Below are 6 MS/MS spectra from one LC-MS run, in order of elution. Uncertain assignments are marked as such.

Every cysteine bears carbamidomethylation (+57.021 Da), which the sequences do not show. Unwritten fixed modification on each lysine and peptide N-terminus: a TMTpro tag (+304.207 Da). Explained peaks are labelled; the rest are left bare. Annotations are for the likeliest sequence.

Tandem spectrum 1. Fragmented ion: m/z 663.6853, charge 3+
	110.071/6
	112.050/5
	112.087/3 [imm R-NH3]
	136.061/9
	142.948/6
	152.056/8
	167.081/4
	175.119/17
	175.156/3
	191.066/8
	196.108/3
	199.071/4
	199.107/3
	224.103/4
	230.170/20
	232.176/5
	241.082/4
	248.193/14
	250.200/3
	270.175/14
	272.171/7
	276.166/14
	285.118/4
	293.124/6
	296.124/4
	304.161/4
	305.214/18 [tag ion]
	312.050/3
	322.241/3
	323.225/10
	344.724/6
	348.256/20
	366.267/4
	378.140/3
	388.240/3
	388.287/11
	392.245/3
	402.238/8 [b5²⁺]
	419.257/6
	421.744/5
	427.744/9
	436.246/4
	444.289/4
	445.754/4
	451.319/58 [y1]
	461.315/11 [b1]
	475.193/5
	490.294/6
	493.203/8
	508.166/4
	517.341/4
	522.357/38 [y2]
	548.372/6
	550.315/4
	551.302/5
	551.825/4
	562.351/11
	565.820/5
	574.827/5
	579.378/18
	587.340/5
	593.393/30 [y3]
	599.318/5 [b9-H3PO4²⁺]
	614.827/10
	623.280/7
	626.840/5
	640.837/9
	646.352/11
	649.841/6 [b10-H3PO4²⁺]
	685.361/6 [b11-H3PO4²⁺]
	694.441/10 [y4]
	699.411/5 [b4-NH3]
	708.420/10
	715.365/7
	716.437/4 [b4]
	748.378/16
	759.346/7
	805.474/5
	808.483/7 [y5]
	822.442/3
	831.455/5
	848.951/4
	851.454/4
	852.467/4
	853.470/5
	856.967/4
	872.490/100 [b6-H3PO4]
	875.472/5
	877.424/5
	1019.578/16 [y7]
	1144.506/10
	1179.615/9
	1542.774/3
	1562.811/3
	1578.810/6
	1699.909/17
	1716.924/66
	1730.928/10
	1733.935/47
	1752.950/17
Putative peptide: RPSASS(ph)PNNTAAK (confidence 0.98)

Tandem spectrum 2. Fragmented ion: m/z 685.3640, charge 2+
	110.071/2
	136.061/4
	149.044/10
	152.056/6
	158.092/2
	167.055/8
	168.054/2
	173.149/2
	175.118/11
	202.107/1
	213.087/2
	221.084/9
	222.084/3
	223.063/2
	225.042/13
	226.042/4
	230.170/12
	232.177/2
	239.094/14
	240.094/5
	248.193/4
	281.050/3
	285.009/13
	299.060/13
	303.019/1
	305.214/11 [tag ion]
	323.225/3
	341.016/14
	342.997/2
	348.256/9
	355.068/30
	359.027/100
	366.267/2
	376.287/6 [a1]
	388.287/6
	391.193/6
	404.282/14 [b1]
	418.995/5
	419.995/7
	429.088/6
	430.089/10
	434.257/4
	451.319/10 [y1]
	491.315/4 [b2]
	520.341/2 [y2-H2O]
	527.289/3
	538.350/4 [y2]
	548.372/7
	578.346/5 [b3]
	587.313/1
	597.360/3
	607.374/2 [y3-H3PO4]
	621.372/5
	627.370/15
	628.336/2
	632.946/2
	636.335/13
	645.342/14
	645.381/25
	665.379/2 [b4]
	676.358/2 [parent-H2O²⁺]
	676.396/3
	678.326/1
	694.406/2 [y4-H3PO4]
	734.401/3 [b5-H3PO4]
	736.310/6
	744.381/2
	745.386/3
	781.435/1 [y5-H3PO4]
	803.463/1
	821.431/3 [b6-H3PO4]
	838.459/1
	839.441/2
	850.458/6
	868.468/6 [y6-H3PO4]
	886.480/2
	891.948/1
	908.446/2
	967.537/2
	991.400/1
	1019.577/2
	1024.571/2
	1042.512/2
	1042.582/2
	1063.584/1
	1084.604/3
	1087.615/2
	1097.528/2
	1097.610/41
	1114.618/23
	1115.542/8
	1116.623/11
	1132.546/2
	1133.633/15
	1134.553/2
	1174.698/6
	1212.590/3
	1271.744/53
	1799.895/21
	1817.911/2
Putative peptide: VSSSS(ph)SK (confidence 0.85)

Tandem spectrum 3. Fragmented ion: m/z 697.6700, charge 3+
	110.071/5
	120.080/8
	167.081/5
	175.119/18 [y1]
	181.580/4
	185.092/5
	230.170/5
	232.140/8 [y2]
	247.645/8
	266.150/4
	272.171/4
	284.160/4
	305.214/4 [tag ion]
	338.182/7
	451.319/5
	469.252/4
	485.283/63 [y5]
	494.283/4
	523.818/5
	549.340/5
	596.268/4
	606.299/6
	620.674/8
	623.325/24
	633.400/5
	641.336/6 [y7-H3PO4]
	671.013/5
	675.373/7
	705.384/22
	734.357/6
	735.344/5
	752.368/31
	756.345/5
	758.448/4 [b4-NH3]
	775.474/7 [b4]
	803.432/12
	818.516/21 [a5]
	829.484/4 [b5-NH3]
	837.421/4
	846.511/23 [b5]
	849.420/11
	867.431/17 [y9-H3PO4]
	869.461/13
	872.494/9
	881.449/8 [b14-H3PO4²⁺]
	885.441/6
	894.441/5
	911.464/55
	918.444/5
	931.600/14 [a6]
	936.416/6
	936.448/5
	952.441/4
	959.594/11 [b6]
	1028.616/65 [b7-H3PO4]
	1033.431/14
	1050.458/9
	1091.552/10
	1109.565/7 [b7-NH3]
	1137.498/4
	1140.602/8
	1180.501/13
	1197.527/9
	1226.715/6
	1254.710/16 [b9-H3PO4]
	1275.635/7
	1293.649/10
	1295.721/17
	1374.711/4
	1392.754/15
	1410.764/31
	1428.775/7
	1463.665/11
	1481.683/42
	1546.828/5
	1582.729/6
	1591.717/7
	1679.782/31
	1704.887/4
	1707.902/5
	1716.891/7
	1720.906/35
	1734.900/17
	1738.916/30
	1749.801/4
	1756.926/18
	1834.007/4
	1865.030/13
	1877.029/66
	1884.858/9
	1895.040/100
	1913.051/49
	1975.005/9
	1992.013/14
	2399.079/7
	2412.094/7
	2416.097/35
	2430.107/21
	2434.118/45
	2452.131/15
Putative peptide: RVTNAIS(ph)PESS(ph)PGVGR (confidence 0.85) / RVTNAIS(ph)PES(ph)SPGVGR (confidence 0.15)
Same sequence; the site is what is uncertain.

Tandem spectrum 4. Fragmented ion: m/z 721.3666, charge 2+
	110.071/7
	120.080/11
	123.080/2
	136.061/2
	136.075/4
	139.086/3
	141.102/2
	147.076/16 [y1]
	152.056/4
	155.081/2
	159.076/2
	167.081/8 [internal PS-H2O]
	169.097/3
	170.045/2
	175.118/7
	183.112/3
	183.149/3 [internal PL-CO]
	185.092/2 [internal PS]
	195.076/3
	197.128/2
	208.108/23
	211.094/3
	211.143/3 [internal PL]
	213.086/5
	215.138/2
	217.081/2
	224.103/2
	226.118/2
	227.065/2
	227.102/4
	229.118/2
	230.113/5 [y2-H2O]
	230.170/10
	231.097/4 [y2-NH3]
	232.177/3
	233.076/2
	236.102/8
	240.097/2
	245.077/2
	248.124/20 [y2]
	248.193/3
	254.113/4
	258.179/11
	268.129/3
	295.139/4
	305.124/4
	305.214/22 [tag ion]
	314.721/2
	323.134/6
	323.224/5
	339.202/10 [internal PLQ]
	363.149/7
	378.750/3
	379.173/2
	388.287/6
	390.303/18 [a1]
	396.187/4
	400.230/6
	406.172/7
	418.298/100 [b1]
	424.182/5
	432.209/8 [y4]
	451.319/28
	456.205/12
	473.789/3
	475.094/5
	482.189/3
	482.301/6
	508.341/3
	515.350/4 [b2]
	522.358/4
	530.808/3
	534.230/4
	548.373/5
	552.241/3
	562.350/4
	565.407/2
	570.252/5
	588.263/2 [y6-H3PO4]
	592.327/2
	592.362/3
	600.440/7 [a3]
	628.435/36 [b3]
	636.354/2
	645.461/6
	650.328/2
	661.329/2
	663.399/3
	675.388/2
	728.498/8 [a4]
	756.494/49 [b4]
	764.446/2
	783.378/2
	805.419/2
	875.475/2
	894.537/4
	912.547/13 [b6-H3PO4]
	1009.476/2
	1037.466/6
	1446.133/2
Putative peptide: LPLQSS(ph)PSTQ (confidence 0.95)

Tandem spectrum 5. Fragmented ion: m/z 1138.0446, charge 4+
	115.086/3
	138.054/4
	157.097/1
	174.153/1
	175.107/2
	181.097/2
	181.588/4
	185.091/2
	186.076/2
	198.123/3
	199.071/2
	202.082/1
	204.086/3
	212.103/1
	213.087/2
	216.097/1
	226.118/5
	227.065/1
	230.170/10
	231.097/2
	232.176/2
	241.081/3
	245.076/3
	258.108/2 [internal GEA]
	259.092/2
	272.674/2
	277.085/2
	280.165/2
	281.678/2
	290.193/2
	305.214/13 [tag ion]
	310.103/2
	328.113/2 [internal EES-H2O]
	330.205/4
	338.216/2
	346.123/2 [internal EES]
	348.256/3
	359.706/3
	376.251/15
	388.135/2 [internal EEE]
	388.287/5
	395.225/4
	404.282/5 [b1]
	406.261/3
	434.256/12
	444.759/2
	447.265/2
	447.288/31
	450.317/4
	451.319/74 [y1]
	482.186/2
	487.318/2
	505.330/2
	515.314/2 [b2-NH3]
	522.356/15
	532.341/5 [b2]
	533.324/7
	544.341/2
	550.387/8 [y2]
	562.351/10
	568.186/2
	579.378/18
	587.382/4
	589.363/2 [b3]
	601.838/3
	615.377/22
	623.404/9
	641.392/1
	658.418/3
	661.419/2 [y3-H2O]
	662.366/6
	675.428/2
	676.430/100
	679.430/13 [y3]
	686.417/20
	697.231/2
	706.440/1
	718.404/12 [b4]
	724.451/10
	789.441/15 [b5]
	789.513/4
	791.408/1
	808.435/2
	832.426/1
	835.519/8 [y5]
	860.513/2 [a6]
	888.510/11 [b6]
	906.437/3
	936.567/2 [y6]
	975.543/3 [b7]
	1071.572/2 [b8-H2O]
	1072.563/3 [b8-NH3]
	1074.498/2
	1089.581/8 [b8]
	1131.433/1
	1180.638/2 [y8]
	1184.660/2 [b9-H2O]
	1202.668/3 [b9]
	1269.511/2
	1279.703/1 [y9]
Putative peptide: VQGEAVSNIQENTQT(ph)PTVQEESEEEEVDETGVEVK (confidence 0.45) / VQGEAVSNIQENTQTPTVQEES(ph)EEEEVDETGVEVK (confidence 0.20) / VQGEAVSNIQENT(ph)QTPTVQEESEEEEVDETGVEVK (confidence 0.10) / VQGEAVSNIQENTQTPT(ph)VQEESEEEEVDETGVEVK (confidence 0.10)
Same sequence; the site is what is uncertain.

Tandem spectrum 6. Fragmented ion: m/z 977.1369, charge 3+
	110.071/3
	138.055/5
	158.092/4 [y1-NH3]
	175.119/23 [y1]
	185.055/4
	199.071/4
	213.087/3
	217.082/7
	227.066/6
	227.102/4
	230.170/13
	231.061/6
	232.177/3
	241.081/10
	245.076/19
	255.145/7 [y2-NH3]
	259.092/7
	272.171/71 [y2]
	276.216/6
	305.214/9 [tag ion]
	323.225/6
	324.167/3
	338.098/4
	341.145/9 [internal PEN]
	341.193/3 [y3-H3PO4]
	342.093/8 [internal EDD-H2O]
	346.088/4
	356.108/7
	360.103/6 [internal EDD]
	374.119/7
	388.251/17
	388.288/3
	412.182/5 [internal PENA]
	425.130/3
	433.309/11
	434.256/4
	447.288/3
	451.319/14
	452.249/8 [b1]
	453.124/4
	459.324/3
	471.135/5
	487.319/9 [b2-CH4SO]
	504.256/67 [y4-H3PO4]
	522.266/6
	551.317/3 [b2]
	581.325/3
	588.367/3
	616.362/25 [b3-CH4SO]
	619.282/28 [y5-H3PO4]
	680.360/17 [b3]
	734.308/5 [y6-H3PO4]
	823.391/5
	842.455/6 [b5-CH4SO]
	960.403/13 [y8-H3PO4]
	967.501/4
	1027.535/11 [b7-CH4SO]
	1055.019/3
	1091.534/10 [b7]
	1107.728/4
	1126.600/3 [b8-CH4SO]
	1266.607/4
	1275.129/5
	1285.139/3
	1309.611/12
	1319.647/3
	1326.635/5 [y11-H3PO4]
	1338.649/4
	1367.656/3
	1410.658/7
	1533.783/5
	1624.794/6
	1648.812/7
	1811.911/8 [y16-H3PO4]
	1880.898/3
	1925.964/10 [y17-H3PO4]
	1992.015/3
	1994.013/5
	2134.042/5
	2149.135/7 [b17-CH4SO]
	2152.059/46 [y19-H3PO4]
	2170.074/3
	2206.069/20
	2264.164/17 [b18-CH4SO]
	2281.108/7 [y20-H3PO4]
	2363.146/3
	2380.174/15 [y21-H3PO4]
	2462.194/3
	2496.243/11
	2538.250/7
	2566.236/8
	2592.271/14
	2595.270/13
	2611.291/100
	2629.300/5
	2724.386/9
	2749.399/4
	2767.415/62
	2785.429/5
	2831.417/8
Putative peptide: M(ox)VEPENAVTITPLRPEDDYS(ph)PR (confidence 0.99)

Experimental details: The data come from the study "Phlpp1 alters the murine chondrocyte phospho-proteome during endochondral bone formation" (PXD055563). Organism(s): Mus musculus. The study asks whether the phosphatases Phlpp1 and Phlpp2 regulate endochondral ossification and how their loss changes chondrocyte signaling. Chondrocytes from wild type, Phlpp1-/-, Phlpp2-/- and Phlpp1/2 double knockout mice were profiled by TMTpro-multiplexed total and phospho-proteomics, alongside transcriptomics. Sample details: material: chondrocytes; extract: phosphopeptide enriched (Fe-NTA); fraction: 12. Proteolytic enzyme: trypsin. The instrument used was Orbitrap Fusion Lumos.